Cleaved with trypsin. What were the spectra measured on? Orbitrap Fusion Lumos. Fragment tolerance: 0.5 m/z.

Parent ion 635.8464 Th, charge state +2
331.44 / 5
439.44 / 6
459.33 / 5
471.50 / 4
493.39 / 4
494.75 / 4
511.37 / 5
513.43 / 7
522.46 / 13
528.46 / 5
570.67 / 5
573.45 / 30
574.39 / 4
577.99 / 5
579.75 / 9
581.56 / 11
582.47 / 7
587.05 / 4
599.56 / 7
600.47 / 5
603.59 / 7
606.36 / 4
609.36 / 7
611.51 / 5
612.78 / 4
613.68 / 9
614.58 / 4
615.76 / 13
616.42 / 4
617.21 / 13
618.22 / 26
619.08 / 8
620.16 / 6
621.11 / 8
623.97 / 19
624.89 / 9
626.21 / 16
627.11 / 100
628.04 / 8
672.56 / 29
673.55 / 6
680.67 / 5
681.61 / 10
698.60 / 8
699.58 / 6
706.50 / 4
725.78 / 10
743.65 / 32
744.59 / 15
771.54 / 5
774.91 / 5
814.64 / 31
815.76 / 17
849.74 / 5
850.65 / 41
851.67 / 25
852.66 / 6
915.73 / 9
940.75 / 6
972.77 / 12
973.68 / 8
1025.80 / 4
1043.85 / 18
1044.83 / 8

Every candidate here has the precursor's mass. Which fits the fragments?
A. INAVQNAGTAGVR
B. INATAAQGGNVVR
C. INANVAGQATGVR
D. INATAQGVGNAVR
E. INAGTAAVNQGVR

Choose E, INAGTAAVNQGVR.

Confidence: confident, 99%
Interpreted peaks:
331.44	y3+
459.33	y4+
573.45	y5+
672.56	y6+
743.65	y7+
814.64	y8+
915.73	y9+
972.77	y10+
1043.85	y11+
522.46	y11++
579.75	y12++
528.46	b6+
599.56	b7+
698.60	b8+
940.75	b10+
1025.80	y11-H2O+
439.44	b5-H2O+
511.37	b6-NH3+
581.56	b7-H2O+
680.67	b8-H2O+
681.61	b8-NH3+
627.11	precursor-H2O++
574.39	y5+ iso1
673.55	y6+ iso1
744.59	y7+ iso1
815.76	y8+ iso1
973.68	y10+ iso1
1044.83	y11+ iso1